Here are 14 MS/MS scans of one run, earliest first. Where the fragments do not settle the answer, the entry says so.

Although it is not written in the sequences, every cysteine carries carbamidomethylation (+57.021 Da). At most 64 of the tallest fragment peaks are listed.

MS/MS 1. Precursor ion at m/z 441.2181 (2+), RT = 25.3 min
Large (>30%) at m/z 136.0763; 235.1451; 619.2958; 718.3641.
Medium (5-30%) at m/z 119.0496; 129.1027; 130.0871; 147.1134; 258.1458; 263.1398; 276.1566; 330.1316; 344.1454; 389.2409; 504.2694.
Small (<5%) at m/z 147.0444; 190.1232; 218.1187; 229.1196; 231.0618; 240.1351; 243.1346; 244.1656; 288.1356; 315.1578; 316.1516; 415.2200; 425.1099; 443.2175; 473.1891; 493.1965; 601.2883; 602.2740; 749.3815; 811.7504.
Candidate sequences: no confident match

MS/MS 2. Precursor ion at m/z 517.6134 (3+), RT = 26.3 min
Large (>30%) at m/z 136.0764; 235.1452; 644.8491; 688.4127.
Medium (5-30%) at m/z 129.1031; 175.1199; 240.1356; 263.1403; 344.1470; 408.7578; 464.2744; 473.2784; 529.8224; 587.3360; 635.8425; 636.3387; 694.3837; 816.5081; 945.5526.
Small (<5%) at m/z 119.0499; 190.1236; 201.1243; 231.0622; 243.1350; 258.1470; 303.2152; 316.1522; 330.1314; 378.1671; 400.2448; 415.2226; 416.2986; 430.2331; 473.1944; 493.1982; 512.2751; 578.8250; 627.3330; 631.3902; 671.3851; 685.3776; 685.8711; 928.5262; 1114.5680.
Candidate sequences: {"YVDDIEKGNTIKR": "very likely, 85%", "other": "long shot, 15%"}
Formula: C67H111N19O23
Calculated monoisotopic mass: 1549.8100 Da
Mass error: +5.4 ppm
Intensity explained: 95%
Identified fragments:
644.8491: y11^2
235.1452: a2
136.0764: Imm-Y
688.4127: y6
694.3837: y12^2
587.3360: y10^2
529.8224: y9^2
816.5081: y7
945.5526: y8
263.1403: b2
175.1199: y1
636.3387: y11-17^2
473.2784: y8^2
635.8425: y11-18^2
408.7578: y7^2
344.1470: internal DDI
464.2744: y8-18^2
240.1356: internal EK-18
330.1314: internal VDD
231.0622: internal DD
631.3902: y5
303.2152: y2
671.3851: y6-17
578.8250: y10-17^2
416.2986: y3
685.8711: y12-17^2
378.1671: b3
243.1350: internal IE
400.2448: y7-17^2
685.3776: y12-18^2
928.5262: y8-17
430.2331: y11^3
493.1982: b4
258.1470: internal EK

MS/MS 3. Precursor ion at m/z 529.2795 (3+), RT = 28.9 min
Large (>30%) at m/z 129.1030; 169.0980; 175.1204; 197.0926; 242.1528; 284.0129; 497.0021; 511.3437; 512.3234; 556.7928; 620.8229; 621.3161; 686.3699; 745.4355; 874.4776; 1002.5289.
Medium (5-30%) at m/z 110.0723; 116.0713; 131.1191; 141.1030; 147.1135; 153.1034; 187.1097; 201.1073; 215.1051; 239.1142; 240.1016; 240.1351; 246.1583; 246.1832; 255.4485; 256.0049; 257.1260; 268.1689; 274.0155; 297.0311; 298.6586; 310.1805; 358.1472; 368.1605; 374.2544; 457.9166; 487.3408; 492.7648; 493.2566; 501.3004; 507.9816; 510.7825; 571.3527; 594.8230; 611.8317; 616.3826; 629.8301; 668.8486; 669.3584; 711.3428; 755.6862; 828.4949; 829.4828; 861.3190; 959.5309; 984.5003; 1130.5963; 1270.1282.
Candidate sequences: {"(+42.01)-TALQQQEEEIKAR": "near certain, 99%"}
Formula: C66H112N20O25
Calculated monoisotopic mass: 1584.8107 Da
Mass error: +3.7 ppm
Intensity explained: 52%
Identified fragments:
621.3161: y10-17^2
197.0926: b2-18
556.7928: y9-18^2
686.3699: y11^2
620.8229: y10-18^2
745.4355: y6
874.4776: y7
175.1204: y1
242.1528: internal LQ
1002.5289: y8
374.2544: y3
493.2566: y8-17^2
629.8301: y10^2
257.1260: internal QQ
246.1583: y2
187.1097: a2
1130.5963: y9
492.7648: y8-18^2
487.3408: y4
457.9166: y11^3
116.0713: a1
616.3826: y5
215.1051: b2
310.1805: b3-18

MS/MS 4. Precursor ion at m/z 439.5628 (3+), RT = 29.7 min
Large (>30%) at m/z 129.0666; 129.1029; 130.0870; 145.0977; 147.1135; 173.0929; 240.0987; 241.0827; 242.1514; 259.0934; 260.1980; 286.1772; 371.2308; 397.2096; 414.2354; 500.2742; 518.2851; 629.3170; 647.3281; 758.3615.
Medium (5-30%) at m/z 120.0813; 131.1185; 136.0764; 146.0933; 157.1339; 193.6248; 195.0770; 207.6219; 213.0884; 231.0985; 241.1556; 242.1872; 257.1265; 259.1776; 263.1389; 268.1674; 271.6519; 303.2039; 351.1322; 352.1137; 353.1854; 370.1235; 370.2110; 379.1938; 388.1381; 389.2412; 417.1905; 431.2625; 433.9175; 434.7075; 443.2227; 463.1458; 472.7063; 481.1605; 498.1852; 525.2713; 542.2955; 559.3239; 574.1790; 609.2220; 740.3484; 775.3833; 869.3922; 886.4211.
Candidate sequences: {"TALQQQEEEIK": "near certain, 99%"}
Formula: C55H93N15O22
Calculated monoisotopic mass: 1315.6620 Da
Mass error: +3.5 ppm
Intensity explained: 74%
Identified fragments:
173.0929: b2
260.1980: y2
647.3281: y5
145.0977: a2
147.1135: y1
518.2851: y4
286.1772: b3
242.1514: internal LQ
758.3615: y6-17
414.2354: b4
129.1029: y1-18
241.0827: internal EE-18
629.3170: y5-18
130.0870: y1-17
371.2308: y3-18
259.0934: internal EE
500.2742: y4-18
397.2096: b4-17
388.1381: internal EEE
389.2412: y3
542.2955: b5
775.3833: y6
370.1235: internal EEE-18
257.1265: internal QQ
370.2110: internal LQQ
268.1674: b3-18
379.1938: y6-18^2
886.4211: y7-17
242.1872: y2-18
443.2227: y7-18^2
525.2713: b5-17
231.0985: internal EE-28

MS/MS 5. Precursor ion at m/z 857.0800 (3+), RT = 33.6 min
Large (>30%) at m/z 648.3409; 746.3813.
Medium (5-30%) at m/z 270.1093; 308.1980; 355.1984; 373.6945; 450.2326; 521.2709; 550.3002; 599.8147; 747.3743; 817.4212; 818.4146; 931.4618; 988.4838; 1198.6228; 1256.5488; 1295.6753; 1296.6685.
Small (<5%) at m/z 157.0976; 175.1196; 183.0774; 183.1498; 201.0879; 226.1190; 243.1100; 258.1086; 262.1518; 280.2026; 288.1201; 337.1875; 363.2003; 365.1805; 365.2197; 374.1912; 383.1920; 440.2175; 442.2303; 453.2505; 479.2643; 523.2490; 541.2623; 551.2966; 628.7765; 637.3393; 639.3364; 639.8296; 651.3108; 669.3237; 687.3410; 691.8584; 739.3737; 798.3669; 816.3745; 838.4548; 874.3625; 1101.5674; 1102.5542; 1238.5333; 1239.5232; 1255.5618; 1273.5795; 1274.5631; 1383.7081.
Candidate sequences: {"EASLGTQEQN(+0.98)QSPPLGNAPQASTSR": "toss-up, 45%", "EASLGTQEQNQ(+0.98)SPPLGNAPQASTSR": "long shot, 25%", "EASLGTQEQ(+0.98)NQSPPLGNAPQASTSR": "long shot, 25%"}
Same sequence; the site is what is uncertain.
Identified fragments for the first candidate:
648.3409: y13^2
746.3813: y7
747.3743: y15-17^2
988.4838: y10
1198.6228: y12
1296.6685: y13 M+1
1295.6753: y13
373.6945: y7^2
817.4212: y8
550.3002: internal PPLGNA
521.2709: y5
931.4618: y9
599.8147: y12^2
450.2326: y4
1256.5488: b12-18
270.1093: b3-18
308.1980: internal PPL
639.8296: y13-17^2
1101.5674: y11
1274.5631: b12
288.1201: b3
383.1920: b4-18
541.2623: b6-18
479.2643: internal PPLGN
691.8584: y14^2
798.3669: b8-18
365.2197: internal PPLG
363.2003: y3
669.3237: b7-18
639.3364: y13-18^2
365.1805: y7-17^2
453.2505: internal PLGNA
243.1100: internal GNA
258.1086: internal QE
226.1190: internal PQ
262.1518: y2
201.0879: b2
440.2175: b5-18
816.3745: b8
175.1196: y1
183.0774: b2-18

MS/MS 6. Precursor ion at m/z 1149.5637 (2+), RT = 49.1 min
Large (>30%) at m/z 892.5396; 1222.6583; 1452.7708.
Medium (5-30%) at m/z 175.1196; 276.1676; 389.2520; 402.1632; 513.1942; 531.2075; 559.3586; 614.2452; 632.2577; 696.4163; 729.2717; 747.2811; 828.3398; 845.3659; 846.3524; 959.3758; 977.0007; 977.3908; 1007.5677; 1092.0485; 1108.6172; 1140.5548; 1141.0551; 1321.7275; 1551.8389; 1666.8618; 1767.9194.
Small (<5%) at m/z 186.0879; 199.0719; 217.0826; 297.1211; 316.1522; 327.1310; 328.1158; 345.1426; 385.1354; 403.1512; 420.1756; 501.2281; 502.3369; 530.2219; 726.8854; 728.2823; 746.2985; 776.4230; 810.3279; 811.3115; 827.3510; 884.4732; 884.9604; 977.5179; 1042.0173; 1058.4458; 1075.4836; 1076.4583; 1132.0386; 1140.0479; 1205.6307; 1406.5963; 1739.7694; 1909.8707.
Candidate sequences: {"DTQGQ(+0.98)TDVMVNTDPVHGLLTR": "likely, 80%", "DTQ(+0.98)GQTDVMVNTDPVHGLLTR": "long shot, 15%"}
Same sequence; the site is what is uncertain.
Identified fragments for the first candidate:
892.5396: y8
1222.6583: y11
1452.7708: y13
559.3586: y5
1321.7275: y12
1141.0551: precursor-17^2
696.4163: y6
1140.5548: precursor-18^2
1108.6172: y10
828.3398: b8-18
1007.5677: y9
846.3524: b8
1551.8389: y14
389.2520: y3
1666.8618: y15
531.2075: b5
747.2811: b7
1767.9194: y16
175.1196: y1
1092.0485: y20^2
729.2717: b7-18
276.1676: y2
632.2577: b6
513.1942: b5-18
977.3908: b9
402.1632: b4
614.2452: b6-18
959.3758: b9-18
328.1158: b3-17
1076.4583: b10
199.0719: b2-18
1205.6307: y11-17
217.0826: b2
1739.7694: b16
186.0879: internal QG
776.4230: y14^2
1058.4458: b10-18
327.1310: b3-18
502.3369: y4
385.1354: b4-17
316.1522: internal TDV
726.8854: y13^2
345.1426: b3
1909.8707: b18

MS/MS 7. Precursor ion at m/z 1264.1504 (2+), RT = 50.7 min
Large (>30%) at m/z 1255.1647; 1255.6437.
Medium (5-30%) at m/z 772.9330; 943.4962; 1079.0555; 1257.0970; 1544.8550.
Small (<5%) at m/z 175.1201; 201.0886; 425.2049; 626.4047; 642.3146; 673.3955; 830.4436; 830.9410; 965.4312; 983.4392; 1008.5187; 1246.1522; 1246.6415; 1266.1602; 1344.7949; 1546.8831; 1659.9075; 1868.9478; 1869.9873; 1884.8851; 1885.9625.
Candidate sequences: {"QLEAAEPEDAELTFGSGRPQLLR": "very likely, 90%"}
Formula: C109H175N31O38
Calculated monoisotopic mass: 2526.2714 Da
Mass error: +5.9 ppm
Intensity explained: 90%
Identified fragments:
1255.6437: precursor-17^2
1255.1647: precursor-18^2
772.9330: y14^2
943.4962: y17^2
1544.8550: y14
1079.0555: y20^2
175.1201: y1
626.4047: y5
1868.9478: y17-17
830.9410: y15^2 M+1
642.3146: b6
983.4392: b9
425.2049: b4-17
830.4436: y15^2
965.4312: b9-18
1344.7949: y12
1885.9625: y17
1884.8851: b18-17
201.0886: internal EA
1659.9075: y15

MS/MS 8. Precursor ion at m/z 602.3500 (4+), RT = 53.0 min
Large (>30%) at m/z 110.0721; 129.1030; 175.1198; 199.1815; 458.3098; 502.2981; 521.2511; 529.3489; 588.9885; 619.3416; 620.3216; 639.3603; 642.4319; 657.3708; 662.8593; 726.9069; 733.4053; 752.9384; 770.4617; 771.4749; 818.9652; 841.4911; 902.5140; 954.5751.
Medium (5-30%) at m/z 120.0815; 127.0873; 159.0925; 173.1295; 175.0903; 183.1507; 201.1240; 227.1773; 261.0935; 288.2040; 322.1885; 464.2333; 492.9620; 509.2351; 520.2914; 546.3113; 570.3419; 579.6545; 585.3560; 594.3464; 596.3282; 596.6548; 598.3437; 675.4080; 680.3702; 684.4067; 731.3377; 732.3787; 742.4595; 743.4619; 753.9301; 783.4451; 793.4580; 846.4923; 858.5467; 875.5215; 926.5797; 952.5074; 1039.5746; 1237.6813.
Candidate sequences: {"AGRTALSIALKSPTHMEIAGLLR": "near certain, 99%"}
Formula: C105H184N32O30S
Calculated monoisotopic mass: 2405.3577 Da
Mass error: +5.5 ppm
Intensity explained: 67%
Identified fragments:
771.4749: y7
529.3489: y5
657.3708: b7
841.4911: b9
662.8593: y12^2
110.0721: Imm-H
902.5140: y8
726.9069: y13^2
588.9885: b17^3
642.4319: y6
502.2981: b15^3
954.5751: b10
199.1815: internal LL-28
770.4617: b8
752.9384: b15^2
458.3098: y4
639.3603: b7-18
175.1198: y1
619.3416: y11^2
818.9652: y15^2
520.2914: y9^2
1237.6813: y11
684.4067: b14^2
675.4080: b14-18^2
585.3560: b12^2
201.1240: internal LS
570.3419: b6
783.4451: y14^2
173.1295: internal LS-28
227.1773: internal LL
742.4595: a8
1039.5746: y9
261.0935: internal ME
926.5797: a10
288.2040: y2
546.3113: y15^3

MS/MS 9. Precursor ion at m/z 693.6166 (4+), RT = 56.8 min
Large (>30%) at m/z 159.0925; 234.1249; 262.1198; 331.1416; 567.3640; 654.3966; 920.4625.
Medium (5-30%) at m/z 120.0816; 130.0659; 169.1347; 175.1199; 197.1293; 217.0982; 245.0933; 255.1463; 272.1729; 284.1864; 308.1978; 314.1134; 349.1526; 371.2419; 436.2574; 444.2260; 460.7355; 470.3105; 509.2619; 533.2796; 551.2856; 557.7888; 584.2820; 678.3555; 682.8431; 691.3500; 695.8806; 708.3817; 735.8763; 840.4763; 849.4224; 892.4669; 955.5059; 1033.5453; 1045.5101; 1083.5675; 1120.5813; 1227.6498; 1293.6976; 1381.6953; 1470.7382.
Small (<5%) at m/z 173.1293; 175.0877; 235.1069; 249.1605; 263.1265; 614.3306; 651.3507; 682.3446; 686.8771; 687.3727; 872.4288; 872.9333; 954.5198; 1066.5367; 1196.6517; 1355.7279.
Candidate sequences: {"NFSLPDSGARPPAAPPLQN(+0.98)WSPVVPR": "likely, 80%", "NFSLPDSGARPPAAPPLQ(+0.98)NWSPVVPR": "long shot, 15%"}
Same sequence; the site is what is uncertain.
Identified fragments for the first candidate:
567.3640: y5
654.3966: y6
331.1416: b3-18
234.1249: a2
262.1198: b2
159.0925: Imm-W
840.4763: y7
955.5059: y8
695.8806: y12^2
551.2856: internal PPLQN(+0.98)
272.1729: y2
284.1864: y5^2
444.2260: b4-18
1083.5675: y9
349.1526: b3
436.2574: internal PPLQ
120.0816: Imm-F
371.2419: y3
691.3500: b14^2
470.3105: y4
1381.6953: b14
255.1463: y2-17
217.0982: internal FS-18
584.2820: internal PDSGAR
245.0933: b2-17
1293.6976: y11
533.2796: y9-18^2
308.1978: internal PPL
175.1199: y1
197.1293: internal PV
682.8431: b14-17^2
169.1347: internal PV-28
1045.5101: b10
235.1069: internal FS
682.3446: b14-18^2
687.3727: y12-17^2
686.8771: y12-18^2
1066.5367: y9-17
1196.6517: y10

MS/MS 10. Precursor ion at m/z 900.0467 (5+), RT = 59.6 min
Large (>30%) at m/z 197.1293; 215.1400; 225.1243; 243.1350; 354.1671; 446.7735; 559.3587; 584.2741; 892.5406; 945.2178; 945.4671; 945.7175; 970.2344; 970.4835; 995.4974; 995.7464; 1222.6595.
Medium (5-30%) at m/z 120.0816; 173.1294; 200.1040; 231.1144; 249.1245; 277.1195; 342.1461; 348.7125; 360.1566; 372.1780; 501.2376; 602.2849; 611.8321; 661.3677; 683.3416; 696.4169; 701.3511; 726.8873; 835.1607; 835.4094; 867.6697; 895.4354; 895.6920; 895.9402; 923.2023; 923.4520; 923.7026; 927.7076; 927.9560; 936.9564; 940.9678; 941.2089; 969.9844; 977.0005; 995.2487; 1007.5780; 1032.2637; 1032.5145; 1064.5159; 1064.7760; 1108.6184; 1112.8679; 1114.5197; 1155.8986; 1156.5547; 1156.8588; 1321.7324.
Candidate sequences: {"ELEFTVAQLEGQFHQENAKDTQGQTDVMVNTDPVHGLLTR": "very likely, 90%"}
Formula: C193H303N55O67S
Calculated monoisotopic mass: 4495.1714 Da
Mass error: +5.7 ppm
Intensity explained: 47%
Identified fragments:
892.5406: y8
215.1400: a2
446.7735: y8^2
559.3587: y5
225.1243: b2-18
243.1350: b2
354.1671: b3-18
197.1293: internal PV
1222.6595: y11
372.1780: b3
602.2849: b5-18
348.7125: y6^2
696.4169: y6
1032.5145: y19-17^2
120.0816: Imm-F
231.1144: internal FT-18
200.1040: internal AQ
249.1245: internal FT
611.8321: y11^2
661.3677: y12^2
1108.6184: y10
701.3511: b6-18
1112.8679: y30^3
277.1195: internal EF
726.8873: y13^2
1155.8986: y31^3
977.0005: y18^2
501.2376: b4-18
1321.7324: y12

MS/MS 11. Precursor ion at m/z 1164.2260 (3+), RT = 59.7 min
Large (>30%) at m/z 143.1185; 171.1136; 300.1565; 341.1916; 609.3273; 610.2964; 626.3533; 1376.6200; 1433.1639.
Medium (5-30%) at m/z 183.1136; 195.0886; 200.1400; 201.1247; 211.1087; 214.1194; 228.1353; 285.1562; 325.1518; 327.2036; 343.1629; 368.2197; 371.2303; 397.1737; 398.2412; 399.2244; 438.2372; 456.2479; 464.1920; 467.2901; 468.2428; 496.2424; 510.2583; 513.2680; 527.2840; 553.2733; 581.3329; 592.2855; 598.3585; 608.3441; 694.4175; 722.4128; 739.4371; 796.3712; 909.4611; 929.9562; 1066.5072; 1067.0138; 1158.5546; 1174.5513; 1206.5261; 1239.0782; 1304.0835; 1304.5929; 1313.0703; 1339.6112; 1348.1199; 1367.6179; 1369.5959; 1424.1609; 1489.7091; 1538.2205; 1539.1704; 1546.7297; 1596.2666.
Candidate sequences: {"GIEVNLLGSMESESWGHRGEENGLLWGPDGHK": "near certain, 99%"}
Formula: C151H228N44O50S
Calculated monoisotopic mass: 3489.6372 Da
Mass error: +5.4 ppm
Intensity explained: 83%
Identified fragments:
1376.6200: y25^2
300.1565: b3
143.1185: a2
171.1136: b2
1433.1639: y26^2
610.2964: y6
626.3533: b6
341.1916: y3
609.3273: b6-17
496.2424: b5-17
1546.7297: y28^2
796.3712: y7
1367.6179: y25-18^2
1489.7091: y27^2
325.1518: internal EVN-18
513.2680: b5
1067.0138: y19^2 M+1
399.2244: b4
1174.5513: y21^2
553.2733: y5
1304.5929: y23^2
343.1629: internal EVN
195.0886: internal GH
214.1194: internal VN
909.4611: y8
929.9562: y17^2
739.4371: b7
327.2036: internal VNL
722.4128: b7-17
228.1353: internal NL
398.2412: internal NLLG
1424.1609: y26-18^2
456.2479: internal IEVN
1239.0782: y22^2
598.3585: a6
1538.2205: y28-17^2
285.1562: internal NGL
1158.5546: precursor-17^3
1066.5072: y19^2
200.1400: internal NL-28
592.2855: y6-18
371.2303: a4
608.3441: b6-18
1596.2666: y29^2

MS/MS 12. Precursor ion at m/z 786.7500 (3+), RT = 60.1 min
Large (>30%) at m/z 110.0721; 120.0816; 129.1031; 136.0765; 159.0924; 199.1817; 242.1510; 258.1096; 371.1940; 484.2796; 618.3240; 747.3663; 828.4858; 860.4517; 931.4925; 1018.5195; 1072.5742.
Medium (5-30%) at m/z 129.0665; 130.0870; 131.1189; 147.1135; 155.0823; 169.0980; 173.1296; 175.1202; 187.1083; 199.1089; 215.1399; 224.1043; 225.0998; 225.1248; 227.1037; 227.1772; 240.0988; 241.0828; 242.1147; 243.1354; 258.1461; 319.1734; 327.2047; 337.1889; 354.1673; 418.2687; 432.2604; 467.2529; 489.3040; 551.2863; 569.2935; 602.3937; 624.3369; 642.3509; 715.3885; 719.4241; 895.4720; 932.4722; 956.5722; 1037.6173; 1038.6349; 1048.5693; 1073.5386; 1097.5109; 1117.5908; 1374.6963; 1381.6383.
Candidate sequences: {"VDPGSISSLKQ(+0.98)QVSALEGELSGR": "toss-up, 50%", "VDPGSISSLKQQ(+0.98)VSALEGELSGR": "toss-up, 45%"}
Same sequence; the site is what is uncertain.
Identified fragments for the first candidate:
618.3240: y6
747.3663: y7
1018.5195: y10
371.1940: internal ALEG
860.4517: y8
931.4925: y9
1072.5742: y21^2
895.4720: y17^2
432.2604: y4
242.1147: internal PGS
175.1202: y1
1117.5908: y11
1374.6963: y13
187.1083: a2
569.2935: b6
258.1461: internal GSI
319.1734: y3
224.1043: internal PGS-18
551.2863: b6-18

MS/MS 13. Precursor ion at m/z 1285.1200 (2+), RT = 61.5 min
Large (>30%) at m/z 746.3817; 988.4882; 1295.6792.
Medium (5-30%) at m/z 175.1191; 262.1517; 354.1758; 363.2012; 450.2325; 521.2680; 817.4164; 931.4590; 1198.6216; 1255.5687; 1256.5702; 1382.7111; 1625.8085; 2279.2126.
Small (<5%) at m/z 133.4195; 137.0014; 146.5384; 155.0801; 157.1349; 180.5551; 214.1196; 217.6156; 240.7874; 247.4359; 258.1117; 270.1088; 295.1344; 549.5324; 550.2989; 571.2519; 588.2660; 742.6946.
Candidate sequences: {"EASLGTQEQNQSPPLGNAPQASTSR via the M+1 peak": "toss-up, 45%", "EASLGTQEQN(+0.98)QSPPLGNAPQASTSR": "long shot, 20%", "EASLGTQEQNQ(+0.98)SPPLGNAPQASTSR": "long shot, 20%", "other": "long shot, 15%"}
Identified fragments for the first candidate:
1295.6792: y13
746.3817: y7
988.4882: y10
1382.7111: y14
1198.6216: y12
817.4164: y8
450.2325: y4
931.4590: y9
521.2680: y5
1256.5702: b12-18 M+1
363.2012: y3
175.1191: y1
1255.5687: b12-18
262.1517: y2
270.1088: b3-18
550.2989: internal PPLGNA
258.1117: internal QE

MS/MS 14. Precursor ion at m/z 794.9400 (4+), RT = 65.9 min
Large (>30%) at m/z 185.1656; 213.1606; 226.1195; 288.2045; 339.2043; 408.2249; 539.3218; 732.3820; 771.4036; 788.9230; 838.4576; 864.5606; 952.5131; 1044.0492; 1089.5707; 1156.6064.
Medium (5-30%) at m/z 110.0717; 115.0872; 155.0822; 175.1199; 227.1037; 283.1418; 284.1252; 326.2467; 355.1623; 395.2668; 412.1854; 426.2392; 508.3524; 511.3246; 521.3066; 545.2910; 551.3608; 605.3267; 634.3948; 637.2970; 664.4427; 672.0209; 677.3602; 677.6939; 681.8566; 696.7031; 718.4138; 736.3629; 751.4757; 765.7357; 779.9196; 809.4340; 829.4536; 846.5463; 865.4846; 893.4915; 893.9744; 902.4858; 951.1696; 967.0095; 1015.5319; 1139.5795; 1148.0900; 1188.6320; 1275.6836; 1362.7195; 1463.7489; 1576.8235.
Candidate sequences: {"VLLPQLSLPQGPEQVLTSSVHSFLSTELR via the M+1 peak": "likely, 80%", "VLLPQLSLPQ(+0.98)GPEQVLTSSVHSFLSTELR": "long shot, 10%"}
A deamidated peptide is hard to tell from a heavier isotope of the unmodified one.
Identified fragments for the first candidate:
226.1195: internal PQ
213.1606: b2
788.9230: y14^2
1044.0492: y19^2
952.5131: y8
771.4036: y21^3
339.2043: internal LPQ
1089.5707: y9
1156.6064: y21^2
185.1656: a2
732.3820: y13^2
838.4576: y15^2
539.3218: internal PQLSL
864.5606: b8
288.2045: y2
545.2910: y9^2
751.4757: b7
1015.5319: y18^2
677.6939: y18^3 M+1
605.3267: y5
355.1623: internal PEQ
426.2392: internal PQLS
902.4858: y16^2
1362.7195: y12
637.2970: internal PQGPEQ
893.9744: y16-17^2
1463.7489: y13
865.4846: y7
846.5463: b8-18
718.4138: y6
677.3602: y18^3
664.4427: b6
227.1037: internal PE
283.1418: internal PQG
1576.8235: y14
551.3608: b5
284.1252: internal GPE
175.1199: y1
326.2467: b3
681.8566: y12^2
412.1854: internal QGPE
110.0717: Imm-H
1275.6836: y11
829.4536: y15-18^2
967.0095: y17^2
779.9196: y14-18^2
155.0822: internal GP
1148.0900: y21-17^2
1188.6320: y10
893.4915: y16-18^2

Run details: Species: Homo sapiens. The digest was prepared with trypsin. Fragmentation | HCD.